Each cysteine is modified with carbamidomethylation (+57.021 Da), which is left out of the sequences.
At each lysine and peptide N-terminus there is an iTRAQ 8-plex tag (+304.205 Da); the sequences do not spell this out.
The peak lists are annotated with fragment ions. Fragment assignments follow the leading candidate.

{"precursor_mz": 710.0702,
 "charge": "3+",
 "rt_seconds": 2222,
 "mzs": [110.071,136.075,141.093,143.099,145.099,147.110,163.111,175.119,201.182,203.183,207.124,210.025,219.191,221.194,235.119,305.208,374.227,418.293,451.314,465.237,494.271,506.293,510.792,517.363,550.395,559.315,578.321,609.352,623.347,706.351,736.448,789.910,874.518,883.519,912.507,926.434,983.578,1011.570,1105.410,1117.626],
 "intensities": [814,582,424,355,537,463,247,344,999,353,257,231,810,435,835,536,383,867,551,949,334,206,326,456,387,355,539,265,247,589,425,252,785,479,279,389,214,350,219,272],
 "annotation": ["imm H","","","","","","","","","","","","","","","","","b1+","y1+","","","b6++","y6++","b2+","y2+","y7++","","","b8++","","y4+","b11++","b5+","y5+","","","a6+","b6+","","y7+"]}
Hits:
- IVLEDHPHFADVK	99%
Modified residues: only the fixed ones | Theoretical neutral mass: 2127.1938 Da | Mass error: -2.4 ppm | Explained intensity: 38% | Bonds covered: 9 of 12 | Protein match: Uncharacterized protein (C7M84_009146, A0A3R7M492) | Position in protein: 63-75 | Species: Penaeus vannamei | Measured neutral mass: 2127.189 Da | Residues whose order the peaks leave open: L3-D5, A10-D11

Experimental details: This one is from Penaeus vannamei. Conditions of this sample: material: hepatopancreas; treatment: white spot syndrome virus infection; time: 12 h post infection. enzyme=trypsin. Analysis was carried out on Q Exactive HF.